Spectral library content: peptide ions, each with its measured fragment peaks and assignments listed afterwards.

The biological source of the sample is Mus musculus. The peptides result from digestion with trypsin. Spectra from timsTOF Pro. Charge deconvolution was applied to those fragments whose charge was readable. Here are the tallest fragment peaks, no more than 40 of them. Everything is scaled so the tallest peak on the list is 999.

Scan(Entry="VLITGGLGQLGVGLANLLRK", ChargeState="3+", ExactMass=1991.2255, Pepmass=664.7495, peaks={213.16: (43, "b2"), 329.18: (43, "internal ITGG"), 416.30: (32, "y3"), 507.26: 43, 512.28: 40, 520.83: (32, "y10^2"), 609.34: 32, 611.35: 54, 627.34: 83, 643.43: (43, "y5"), 714.46: (102, "y6"), 724.43: 49, 767.42: 37, 795.47: 79, 837.44: 36, 855.46: 36, 867.51: 37, 884.57: (318, "y8"), 936.54: 37, 953.54: 43, 983.64: (60, "y9"), 1040.57: 52, 1040.66: (220, "y10"), 1108.57: 34, 1153.74: (114, "y11"), 1180.61: 29, 1328.73: 136, 1338.82: (225, "y13"), 1451.90: (44, "y14"), 1508.93: (188, "y15"), 1550.93: 41, 1565.95: (555, "y16"), 1568.72: 52, 1649.96: (69, "y17-NH3"), 1667.00: (999, "y17"), 1695.97: 29, 1763.05: (45, "y18-NH3"), 1780.08: (556, "y18"), 1893.16: (52, "y19"), 1996.06: 50})
Confidence: 0.99

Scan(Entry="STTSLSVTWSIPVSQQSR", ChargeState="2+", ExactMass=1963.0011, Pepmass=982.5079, peaks={272.12: (36, "b3-H2O"), 390.21: (44, "y3"), 427.22: 49, 454.23: 51, 472.24: (82, "b5-H2O"), 490.25: (49, "b5"), 527.24: 53, 541.26: 41, 545.25: 39, 559.27: (65, "b6-H2O"), 577.28: (53, "b6"), 605.30: (105, "y5"), 640.33: 165, 658.34: (125, "b7-H2O"), 723.36: 39, 741.37: 55, 760.39: 47, 777.40: (68, "b8"), 801.42: (999, "y7"), 914.50: (95, "y8"), 945.47: (112, "b9-H2O"), 964.49: 64, 1001.53: (277, "y9"), 1032.50: (59, "b10-H2O"), 1050.51: (59, "b10"), 1101.06: 39, 1127.57: 48, 1129.58: 41, 1145.57: (103, "b11-H2O"), 1187.62: (113, "y10"), 1288.66: (94, "y11"), 1380.57: 59, 1475.76: 39, 1945.87: 37, 1946.03: 44, 1961.96: 86, 1965.02: 787, 1965.48: 72, 1965.91: 195, 1967.88: 252})
Confidence: 0.99